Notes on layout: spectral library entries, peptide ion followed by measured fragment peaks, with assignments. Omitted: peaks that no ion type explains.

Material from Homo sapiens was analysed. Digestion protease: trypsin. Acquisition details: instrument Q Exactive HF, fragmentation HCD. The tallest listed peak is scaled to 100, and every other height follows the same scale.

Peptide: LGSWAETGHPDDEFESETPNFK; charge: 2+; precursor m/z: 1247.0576
294.185 : 20 (y2+)
359.171 : 12 (PNF internal)
391.194 : 24 (y3-NH3+)
402.179 : 6 (GSWA internal)
408.225 : 6 (y3+)
505.280 : 100 (y4+)
588.317 : 5 (y5-H2O+)
589.302 : 7 (y5-NH3+)
606.328 : 27 (y5+)
626.301 : 7 (b6-H2O+)
735.365 : 6 (y6+)
784.362 : 8 (b8-H2O+)
822.404 : 18 (y7+)
911.439 : 31 (a9+)
921.411 : 12 (b9-H2O+)
939.438 : 63 (b9+)
951.428 : 8 (y8+)
1098.490 : 6 (y9+)
1151.494 : 9 (b11+)
1238.527 : 35 (precursor-NH3++)
1266.520 : 11 (b12+)
1342.570 : 8 (y11+)
1536.678 : 5 (y13-H2O+)
1537.634 : 9 (y13-NH3+)
1542.672 : 6 (b14+)
1554.640 : 64 (y13+)
1555.640 : 90 (y13+ isotope)
1673.703 : 10 (y14-H2O+)
1748.713 : 8 (y15+)
1749.728 : 14 (y15+ isotope)
1961.811 : 7 (y17-NH3+)
Match confidence: 99%

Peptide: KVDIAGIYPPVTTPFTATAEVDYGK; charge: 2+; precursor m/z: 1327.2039
343.206 : 7 (b3+)
367.198 : 8 (y3+)
405.219 : 4 (AGIY internal)
456.283 : 7 (b4+)
482.225 : 9 (y4+)
499.330 : 4 (a5+)
527.323 : 9 (b5+)
581.300 : 4 (y5+)
584.340 : 8 (b6+)
619.345 : 5 (b12-NH3++)
697.430 : 31 (b7+)
718.381 : 7 (b14-NH3++)
781.391 : 5 (y7+)
842.478 : 8 (b8-H2O+)
860.492 : 66 (b8+)
882.440 : 5 (y8+)
897.463 : 7 (y17++)
953.480 : 5 (y9+)
957.557 : 6 (b9+)
1153.663 : 6 (b11+)
1254.723 : 4 (b12+)
1298.639 : 22 (y12+)
1318.687 : 4 (precursor-NH3++)
1355.761 : 8 (b13+)
1399.666 : 8 (y13+)
1500.754 : 11 (y14+)
1696.862 : 12 (y16+)
1775.921 : 8 (y17-H2O+)
1793.916 : 100 (y17+)
1938.932 : 3 (y18-H2O+)
2127.080 : 6 (y20+)
Match confidence: 99%